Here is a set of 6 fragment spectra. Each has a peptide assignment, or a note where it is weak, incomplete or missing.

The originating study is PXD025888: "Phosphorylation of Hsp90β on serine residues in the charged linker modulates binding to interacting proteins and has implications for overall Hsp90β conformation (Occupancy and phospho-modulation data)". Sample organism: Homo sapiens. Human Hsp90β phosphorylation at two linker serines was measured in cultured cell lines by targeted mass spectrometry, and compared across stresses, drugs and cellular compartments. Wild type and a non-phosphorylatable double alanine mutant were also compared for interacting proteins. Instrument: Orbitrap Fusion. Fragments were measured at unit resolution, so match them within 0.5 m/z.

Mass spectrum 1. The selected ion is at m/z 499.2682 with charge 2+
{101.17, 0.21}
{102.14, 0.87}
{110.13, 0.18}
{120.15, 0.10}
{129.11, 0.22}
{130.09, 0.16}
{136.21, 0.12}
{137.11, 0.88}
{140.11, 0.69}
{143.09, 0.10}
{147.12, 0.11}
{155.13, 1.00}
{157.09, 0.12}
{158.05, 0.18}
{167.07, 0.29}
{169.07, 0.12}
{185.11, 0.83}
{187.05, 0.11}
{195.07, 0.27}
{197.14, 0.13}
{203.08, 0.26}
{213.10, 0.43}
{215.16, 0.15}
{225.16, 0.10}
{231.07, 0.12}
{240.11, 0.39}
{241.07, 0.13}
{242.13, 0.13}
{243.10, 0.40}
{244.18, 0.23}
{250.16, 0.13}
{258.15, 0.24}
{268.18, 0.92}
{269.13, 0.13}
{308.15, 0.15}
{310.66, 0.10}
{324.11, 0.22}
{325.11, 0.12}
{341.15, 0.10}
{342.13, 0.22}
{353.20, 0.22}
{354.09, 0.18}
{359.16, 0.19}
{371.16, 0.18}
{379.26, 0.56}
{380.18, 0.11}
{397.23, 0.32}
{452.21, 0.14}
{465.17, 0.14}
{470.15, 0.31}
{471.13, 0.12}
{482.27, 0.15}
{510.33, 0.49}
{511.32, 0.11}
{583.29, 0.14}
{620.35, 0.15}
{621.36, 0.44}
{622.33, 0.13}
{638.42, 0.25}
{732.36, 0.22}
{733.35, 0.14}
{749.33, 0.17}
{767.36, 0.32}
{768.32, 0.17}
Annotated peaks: 155.13 -> y1 +K(+8), 268.18 -> y2 +I, 397.23 -> y3 +E, 510.33 -> y4 +L, 638.42 -> y5 +Q, 767.36 -> y6 +E, 231.07 -> b2 +ET, 137.11 -> y1-H2O, 250.16 -> y2-H2O, 620.35 -> y5-H2O, 213.10 -> b2-H2O, 342.13 -> b3-H2O, 470.15 -> b4-H2O, 583.29 -> b5-H2O, 102.14 -> a1, 203.08 -> a2, 511.32 -> y4 iso1, 768.32 -> y6 iso1
Potential peptides: {"ETEQLEIK(+8)": "99%"}
Modifications: a heavy SILAC label on K8
Bonds covered: 6 of 7

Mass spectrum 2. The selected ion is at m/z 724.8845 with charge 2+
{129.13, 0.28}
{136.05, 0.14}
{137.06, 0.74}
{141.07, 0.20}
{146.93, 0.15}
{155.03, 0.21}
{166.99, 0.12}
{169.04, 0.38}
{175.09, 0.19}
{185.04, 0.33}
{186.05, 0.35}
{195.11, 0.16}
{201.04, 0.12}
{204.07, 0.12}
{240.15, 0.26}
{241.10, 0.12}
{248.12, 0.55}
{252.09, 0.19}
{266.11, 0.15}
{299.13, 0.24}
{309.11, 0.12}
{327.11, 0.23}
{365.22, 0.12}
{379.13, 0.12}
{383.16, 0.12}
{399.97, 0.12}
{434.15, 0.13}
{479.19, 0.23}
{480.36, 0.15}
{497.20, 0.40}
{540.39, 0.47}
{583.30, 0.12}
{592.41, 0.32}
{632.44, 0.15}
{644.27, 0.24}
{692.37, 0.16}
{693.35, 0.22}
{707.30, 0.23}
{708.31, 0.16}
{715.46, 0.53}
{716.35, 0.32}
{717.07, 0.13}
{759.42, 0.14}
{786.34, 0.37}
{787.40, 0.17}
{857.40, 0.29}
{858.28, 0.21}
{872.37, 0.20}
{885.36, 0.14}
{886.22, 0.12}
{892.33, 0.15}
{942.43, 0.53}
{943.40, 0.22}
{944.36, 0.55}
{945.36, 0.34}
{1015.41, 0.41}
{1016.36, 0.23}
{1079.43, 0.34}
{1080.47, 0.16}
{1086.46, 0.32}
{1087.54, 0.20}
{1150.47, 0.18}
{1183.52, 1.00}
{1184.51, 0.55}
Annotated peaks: 185.04 -> y1 +R(+10), 497.20 -> y4 +PSQ, 644.27 -> y5 +F, 786.34 -> y7 +AA, 857.40 -> y8 +A, 944.36 -> y9 +S, 1015.41 -> y10 +A, 1086.46 -> y11 +A, 1183.52 -> y12 +P, 266.11 -> b2 +K(+8)E, 434.15 -> b4 +PA, 166.99 -> y1-H2O, 383.16 -> y3-NH3, 479.19 -> y4-H2O, 248.12 -> b2-H2O, 592.41 -> y12^2 or b6, 858.28 -> y8 iso1, 945.36 -> y9 iso1, 1016.36 -> y10 iso1, 1087.54 -> y11 iso1, 1184.51 -> y12 iso1
Potential peptides: {"K(+8)EPAASAAAFPSQR(+10)": "99%"}
Modifications: a heavy SILAC label on K1 and a heavy SILAC label on R14
Bonds covered: 9 of 13

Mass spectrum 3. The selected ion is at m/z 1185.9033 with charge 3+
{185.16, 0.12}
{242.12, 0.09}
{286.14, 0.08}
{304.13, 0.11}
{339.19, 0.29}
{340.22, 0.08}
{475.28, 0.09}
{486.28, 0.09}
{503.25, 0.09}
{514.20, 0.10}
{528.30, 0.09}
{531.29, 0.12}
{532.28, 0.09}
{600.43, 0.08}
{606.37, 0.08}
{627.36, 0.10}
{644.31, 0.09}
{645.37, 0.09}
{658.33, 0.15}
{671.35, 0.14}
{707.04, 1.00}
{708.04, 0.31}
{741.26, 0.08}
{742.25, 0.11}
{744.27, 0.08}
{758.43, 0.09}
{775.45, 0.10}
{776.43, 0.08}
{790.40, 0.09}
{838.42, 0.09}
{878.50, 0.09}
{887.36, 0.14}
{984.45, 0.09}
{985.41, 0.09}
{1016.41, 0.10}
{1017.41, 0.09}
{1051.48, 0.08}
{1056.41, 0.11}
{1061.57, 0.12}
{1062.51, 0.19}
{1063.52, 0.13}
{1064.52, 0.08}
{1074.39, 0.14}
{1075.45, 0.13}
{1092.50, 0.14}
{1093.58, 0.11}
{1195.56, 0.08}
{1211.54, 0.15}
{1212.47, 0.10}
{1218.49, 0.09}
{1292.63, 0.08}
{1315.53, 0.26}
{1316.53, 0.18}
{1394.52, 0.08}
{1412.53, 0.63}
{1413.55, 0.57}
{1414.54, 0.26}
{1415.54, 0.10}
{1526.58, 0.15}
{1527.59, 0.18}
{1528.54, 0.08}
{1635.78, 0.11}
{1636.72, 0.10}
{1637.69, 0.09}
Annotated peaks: no ion series assigned
Potential peptides: unassigned

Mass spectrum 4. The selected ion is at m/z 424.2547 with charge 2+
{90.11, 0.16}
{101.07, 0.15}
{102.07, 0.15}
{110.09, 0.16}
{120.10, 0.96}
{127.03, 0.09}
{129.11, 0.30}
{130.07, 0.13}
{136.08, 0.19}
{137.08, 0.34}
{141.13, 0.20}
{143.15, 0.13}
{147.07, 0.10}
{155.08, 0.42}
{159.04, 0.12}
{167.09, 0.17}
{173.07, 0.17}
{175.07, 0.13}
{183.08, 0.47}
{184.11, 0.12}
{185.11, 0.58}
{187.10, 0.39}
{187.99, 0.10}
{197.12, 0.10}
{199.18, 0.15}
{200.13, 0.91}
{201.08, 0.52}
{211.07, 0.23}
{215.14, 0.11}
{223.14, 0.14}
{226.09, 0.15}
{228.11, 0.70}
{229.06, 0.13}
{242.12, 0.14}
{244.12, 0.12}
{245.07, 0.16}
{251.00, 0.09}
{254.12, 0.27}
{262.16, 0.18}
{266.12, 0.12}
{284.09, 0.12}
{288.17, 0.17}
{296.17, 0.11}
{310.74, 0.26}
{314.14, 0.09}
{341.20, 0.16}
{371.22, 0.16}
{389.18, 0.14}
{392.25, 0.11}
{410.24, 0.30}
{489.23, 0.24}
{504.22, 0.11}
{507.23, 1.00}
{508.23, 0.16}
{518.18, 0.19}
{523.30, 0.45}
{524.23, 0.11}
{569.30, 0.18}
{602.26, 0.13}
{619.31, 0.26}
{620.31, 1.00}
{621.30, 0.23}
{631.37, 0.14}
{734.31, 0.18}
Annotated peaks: 185.11 -> y1 +R(+10), 410.24 -> y3 +PQ, 507.23 -> y4 +P, 254.12 -> y4^2, 620.31 -> y5 +I, 310.74 -> y5^2, 734.31 -> y6 +N, 228.11 -> b2 +IN, 341.20 -> b3 +I, 167.09 -> y1-H2O, 296.17 -> y2-NH3, 211.07 -> b2-NH3, 200.13 -> a2, 508.23 -> y4 iso1, 621.30 -> y5 iso1
Potential peptides: {"INIPPQR(+10)": "99%"}
Modifications: a heavy SILAC label on R7
Bonds covered: 5 of 6

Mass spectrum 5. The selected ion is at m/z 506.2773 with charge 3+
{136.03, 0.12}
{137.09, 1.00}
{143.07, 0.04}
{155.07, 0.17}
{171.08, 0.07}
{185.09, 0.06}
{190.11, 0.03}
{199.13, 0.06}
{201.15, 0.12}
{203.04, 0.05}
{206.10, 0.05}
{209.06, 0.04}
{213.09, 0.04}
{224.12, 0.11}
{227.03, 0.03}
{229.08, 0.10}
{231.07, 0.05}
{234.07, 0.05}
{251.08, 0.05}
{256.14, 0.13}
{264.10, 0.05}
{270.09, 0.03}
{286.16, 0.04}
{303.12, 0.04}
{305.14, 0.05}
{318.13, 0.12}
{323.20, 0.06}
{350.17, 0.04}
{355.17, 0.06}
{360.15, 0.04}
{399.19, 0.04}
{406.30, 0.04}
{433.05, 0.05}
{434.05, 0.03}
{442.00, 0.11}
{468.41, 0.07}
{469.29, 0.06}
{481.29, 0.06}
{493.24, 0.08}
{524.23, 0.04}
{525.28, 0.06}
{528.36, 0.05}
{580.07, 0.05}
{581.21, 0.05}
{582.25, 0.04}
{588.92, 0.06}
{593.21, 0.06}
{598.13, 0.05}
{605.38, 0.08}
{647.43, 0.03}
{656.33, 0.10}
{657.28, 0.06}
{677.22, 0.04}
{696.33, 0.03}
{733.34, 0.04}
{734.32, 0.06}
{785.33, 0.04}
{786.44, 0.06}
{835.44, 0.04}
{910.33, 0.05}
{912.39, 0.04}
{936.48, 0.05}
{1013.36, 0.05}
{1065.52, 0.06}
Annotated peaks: 155.07 -> y1 +K(+8), 256.14 -> y2 +T, 355.17 -> y3 +V, 468.41 -> y4 +L, 605.38 -> y5 +H, 734.32 -> y6 +E, 835.44 -> y7 +T, 936.48 -> y8 +T, 1065.52 -> y9 +E, 647.43 -> y11^2 +VE, 224.12 -> b2 +SK(+8), 323.20 -> b3 +V, 912.39 -> b8, 137.09 -> y1-H2O, 206.10 -> b2-H2O, 305.14 -> b3-H2O
Potential peptides: {"SK(+8)VEETTEHLVTK(+8)": "99%"}
Modifications: a heavy SILAC label on K2 and a heavy SILAC label on K13
Bonds covered: 11 of 12

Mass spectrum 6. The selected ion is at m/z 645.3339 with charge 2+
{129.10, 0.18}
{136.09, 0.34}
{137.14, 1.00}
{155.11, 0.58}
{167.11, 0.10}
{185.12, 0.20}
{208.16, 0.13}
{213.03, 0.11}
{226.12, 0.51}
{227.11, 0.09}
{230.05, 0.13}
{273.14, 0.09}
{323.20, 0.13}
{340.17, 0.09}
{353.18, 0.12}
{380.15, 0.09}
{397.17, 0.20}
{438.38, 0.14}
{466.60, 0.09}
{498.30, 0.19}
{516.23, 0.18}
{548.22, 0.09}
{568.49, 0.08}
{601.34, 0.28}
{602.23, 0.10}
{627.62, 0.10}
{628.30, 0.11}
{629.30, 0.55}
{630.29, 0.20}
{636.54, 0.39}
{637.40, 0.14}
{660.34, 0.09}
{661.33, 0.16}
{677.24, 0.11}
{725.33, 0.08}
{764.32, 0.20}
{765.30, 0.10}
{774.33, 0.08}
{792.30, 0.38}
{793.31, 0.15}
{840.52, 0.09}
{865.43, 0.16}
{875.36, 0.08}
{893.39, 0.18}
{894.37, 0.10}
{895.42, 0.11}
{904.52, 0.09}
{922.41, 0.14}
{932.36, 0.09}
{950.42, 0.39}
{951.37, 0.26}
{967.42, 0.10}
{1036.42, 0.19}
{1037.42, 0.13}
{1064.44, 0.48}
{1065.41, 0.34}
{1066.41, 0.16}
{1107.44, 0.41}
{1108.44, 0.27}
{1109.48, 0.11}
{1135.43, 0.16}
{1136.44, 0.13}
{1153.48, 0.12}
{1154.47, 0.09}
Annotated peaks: 155.11 -> y1 +K(+8), 226.12 -> y2 +A, 340.17 -> y3 +N, 397.17 -> y4 +G, 498.30 -> y5 +T, 661.33 -> y6 +Y, 353.18 -> b3 +R(+10)GE, 516.23 -> b4 +Y, 629.30 -> b5 +I, 792.30 -> b6 +Y, 893.39 -> b7 +T, 950.42 -> b8 +G, 1064.44 -> b9 +N, 1135.43 -> b10 +A, 137.14 -> y1-H2O, 208.16 -> y2-H2O, 380.15 -> y4-NH3, 875.36 -> b7-H2O, 932.36 -> b8-H2O, 601.34 -> a5, 764.32 -> a6, 865.43 -> a7, 922.41 -> a8, 774.33 -> y7 or b6-H2O, 636.54 -> precursor-H2O^2, 136.09 -> Imm-Y, 630.29 -> b5 iso1, 793.31 -> b6 iso1, 894.37 -> b7 iso1, 951.37 -> b8 iso1, 1065.41 -> b9 iso1, 1136.44 -> b10 iso1
Potential peptides: {"R(+10)GEYIYTGNAK(+8)": "99%"}
Modifications: a heavy SILAC label on R1 and a heavy SILAC label on K11
Bonds covered: 8 of 10